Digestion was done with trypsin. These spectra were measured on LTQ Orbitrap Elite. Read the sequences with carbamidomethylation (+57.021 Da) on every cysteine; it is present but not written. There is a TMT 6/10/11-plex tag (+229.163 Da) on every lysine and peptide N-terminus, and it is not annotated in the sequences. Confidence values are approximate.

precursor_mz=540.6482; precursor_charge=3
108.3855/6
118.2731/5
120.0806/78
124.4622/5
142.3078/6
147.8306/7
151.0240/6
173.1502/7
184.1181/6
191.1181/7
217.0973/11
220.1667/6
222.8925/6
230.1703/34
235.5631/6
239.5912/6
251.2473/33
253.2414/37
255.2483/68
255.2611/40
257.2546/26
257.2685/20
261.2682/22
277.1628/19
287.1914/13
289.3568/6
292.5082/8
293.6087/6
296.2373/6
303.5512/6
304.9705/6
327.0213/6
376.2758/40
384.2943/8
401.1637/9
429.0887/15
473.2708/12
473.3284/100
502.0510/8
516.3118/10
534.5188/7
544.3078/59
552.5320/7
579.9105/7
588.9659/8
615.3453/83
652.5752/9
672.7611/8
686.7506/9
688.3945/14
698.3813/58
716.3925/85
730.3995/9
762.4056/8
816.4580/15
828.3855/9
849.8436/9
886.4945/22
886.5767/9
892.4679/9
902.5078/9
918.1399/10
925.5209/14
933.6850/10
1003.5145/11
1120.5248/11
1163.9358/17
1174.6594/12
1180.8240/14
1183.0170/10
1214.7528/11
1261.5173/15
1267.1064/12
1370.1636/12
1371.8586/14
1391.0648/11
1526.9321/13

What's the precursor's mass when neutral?
(m/z − 1.00728) × 3 = 1618.923 Da.

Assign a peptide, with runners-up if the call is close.
GWAATVAFNPK
Match confidence: 99%

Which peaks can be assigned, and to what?
376.2758 y1, 473.3284 y2, 287.1914 b1, 473.2708 b2, 544.3078 b3, 615.3453 b4, 716.3925 b5, 886.4945 b7, 698.3813 b5-H2O, 516.3118 a3, 688.3945 a5, 120.0806 imm. F, 230.1703 intact tag

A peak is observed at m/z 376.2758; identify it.
The signal at m/z 376.2758 is annotated y1: the last residue (K), charge 1+.

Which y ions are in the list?
y1 and y2.

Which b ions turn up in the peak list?
b1, b2, b3, b4, b5 and b7.

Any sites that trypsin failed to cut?
No.